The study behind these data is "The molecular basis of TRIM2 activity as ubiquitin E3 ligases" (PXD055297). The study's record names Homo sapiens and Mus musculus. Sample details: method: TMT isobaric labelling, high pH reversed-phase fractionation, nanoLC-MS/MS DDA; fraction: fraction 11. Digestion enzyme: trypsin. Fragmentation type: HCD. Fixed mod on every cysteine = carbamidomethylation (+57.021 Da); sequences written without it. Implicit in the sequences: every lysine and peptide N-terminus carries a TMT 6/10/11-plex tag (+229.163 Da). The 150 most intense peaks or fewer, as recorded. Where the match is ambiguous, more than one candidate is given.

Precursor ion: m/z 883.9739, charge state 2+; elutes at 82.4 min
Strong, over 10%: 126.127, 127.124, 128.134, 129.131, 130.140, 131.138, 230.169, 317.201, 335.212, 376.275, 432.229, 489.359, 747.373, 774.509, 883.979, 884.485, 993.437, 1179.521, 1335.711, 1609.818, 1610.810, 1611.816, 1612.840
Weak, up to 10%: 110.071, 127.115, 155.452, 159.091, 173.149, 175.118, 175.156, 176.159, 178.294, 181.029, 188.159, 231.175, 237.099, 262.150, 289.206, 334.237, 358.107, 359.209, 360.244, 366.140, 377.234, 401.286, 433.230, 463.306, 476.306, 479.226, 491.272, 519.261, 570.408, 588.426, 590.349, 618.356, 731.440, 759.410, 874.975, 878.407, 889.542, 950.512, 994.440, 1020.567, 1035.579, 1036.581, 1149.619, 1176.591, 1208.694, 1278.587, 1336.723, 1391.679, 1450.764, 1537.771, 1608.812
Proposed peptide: SN[+0.9840]SVEMDWVLK, confident
Mods: deamidation on N2
Calculated mass: 1765.9326 Da
Share of listed intensity explained: 77%
Bond coverage: 10 of 10
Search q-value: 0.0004
What each peak is: y1 at 376.275; y2 at 489.359; y3 at 588.426; y4 at 774.509; y5 at 889.542; y6 at 1020.567; y7 at 1149.619; y9 at 1335.711; b1 at 317.201; b2 at 432.229; b3 at 519.261; b5 at 747.373; b6 at 878.407; b7 at 993.437; b8 at 1179.521; b9 at 1278.587; b10 at 1391.679; a1 at 289.206; a3 at 491.272; precursor-H2O++ at 874.975; precursor++ at 883.979; W immonium at 159.091; tag ion at 230.169; reporter ion at 126.127; reporter ion at 127.124; reporter ion at 128.134; reporter ion at 129.131; reporter ion at 130.140; reporter ion at 131.138; tag ion iso1 at 231.175; b2 iso1 at 433.230; precursor++ iso1 at 884.485; b7 iso1 at 994.440; y9 iso1 at 1336.723